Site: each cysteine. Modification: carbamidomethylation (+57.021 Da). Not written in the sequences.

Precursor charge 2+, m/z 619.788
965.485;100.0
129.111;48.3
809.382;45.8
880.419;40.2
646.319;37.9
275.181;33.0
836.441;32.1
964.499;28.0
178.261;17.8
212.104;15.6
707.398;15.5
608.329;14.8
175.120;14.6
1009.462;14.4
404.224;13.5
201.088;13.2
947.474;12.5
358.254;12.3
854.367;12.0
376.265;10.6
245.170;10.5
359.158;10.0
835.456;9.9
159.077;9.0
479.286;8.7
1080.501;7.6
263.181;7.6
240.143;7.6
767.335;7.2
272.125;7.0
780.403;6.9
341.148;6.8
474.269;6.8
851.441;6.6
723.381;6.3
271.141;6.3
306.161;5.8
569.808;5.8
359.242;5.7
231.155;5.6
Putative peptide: ASAEAYGDDALR
Conf.: firm, 99%
Other possibilities: none
Formula: C51H79N15O21 | Calculated monoisotopic mass: 1237.5575 Da | Explained intensity: 33% | Bonds covered: 8 of 11 | Residues the ladder does not order: A1-S2, G7-D8, A10-L11
Assignments: 159.077 -> b2, 175.120 -> y1, 212.104 -> b3-H2O, 272.125 -> int. AEA, 341.148 -> b4-H2O, 359.158 -> b4, 359.242 -> y3, 474.269 -> y4, 646.319 -> y6, 809.382 -> y7, 880.419 -> y8, 1009.462 -> y9, 1080.501 -> y10

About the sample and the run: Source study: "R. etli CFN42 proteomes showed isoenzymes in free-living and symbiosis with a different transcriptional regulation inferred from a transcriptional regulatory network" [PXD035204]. The material is from Rhizobium etli CFN 42. Experimental condition: strain: CFN42; material: bacteroids from root nodules; setting: symbiosis with Phaseolus vulgaris; time: 18 days post-inoculation. Enzyme used for proteolysis: trypsin. For these measurements the instrument was LTQ and fragmentation was done by HCD.